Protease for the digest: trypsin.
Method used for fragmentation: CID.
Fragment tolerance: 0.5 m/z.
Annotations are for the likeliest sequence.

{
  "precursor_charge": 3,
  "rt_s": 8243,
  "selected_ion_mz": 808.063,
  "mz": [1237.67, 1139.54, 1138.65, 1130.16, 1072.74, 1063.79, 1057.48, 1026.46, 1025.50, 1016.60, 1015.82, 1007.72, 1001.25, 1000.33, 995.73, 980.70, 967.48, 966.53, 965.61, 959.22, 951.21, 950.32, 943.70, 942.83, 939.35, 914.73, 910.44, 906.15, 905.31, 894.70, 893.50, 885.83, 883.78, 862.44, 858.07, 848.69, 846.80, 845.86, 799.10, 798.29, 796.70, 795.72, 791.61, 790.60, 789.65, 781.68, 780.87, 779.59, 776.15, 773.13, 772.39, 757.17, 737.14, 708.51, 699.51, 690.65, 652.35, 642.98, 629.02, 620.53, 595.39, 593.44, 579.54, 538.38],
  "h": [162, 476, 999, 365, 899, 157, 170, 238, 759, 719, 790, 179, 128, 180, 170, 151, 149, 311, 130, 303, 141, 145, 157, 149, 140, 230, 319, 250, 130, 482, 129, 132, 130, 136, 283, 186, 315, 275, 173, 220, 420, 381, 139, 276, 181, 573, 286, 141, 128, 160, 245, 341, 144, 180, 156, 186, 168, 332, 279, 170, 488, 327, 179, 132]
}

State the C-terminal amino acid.
That is lysine (K).

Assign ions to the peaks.
y4 at 538.38, y5 at 595.39, y6 at 708.51, y8 at 910.44, y9 at 1025.50, y11 at 1237.67, y14++ at 780.87, y16++ at 894.70, y17++ at 959.22, y19++ at 1072.74, y20++ at 1130.16, b7 at 862.44, b10++ at 593.44, b11++ at 642.98, b12++ at 699.51, b13++ at 757.17, b15++ at 858.07, b16++ at 914.73, y8-NH3 at 893.50, y10 or b20++ at 1138.65, y9 iso1 at 1026.46

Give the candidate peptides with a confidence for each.
1. YDINENISHVVLDDSIGDLYK (confident, 99%)

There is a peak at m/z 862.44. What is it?
m/z 862.44 represents b7, namely the first 7 residues (YDINENI), charge 1+.